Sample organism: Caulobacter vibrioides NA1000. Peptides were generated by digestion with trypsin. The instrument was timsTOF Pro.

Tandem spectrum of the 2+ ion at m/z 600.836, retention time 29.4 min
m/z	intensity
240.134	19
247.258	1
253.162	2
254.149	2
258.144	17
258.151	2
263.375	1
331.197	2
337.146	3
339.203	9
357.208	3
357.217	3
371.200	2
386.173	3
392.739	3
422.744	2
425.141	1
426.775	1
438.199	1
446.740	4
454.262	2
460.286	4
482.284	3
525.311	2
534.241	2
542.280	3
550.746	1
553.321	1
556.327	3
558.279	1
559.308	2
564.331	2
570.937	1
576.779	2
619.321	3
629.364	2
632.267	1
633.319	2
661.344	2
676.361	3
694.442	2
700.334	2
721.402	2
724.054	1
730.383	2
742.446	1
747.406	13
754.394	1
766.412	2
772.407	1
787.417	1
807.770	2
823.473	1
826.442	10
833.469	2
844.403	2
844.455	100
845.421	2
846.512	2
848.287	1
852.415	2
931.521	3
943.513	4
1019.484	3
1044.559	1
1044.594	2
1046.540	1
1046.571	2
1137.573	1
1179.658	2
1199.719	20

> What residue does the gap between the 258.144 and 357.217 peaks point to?
The gap comes to 99.073. The residue that fits is valine (V), residue mass 99.068.

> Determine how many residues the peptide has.
12 residues long.

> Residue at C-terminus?
That is arginine (R).

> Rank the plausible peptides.
GVTVPASELATR
P(correct): 99%

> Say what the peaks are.
240.134 b3-18, 258.144 b3, 339.203 b4-18, 357.217 b4, 454.262 b5, 460.286 y4, 525.311 b6, 676.361 y6, 730.383 y7-17, 747.406 y7, 826.442 y8-18, 844.455 y8, 943.513 y9, 1044.559 y10

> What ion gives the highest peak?
The peak at m/z 844.455 comes from y8, that is, the last 8 residues (PASELATR), charge 1+.

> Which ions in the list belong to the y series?
y4, y6, y7, y8, y9 and y10.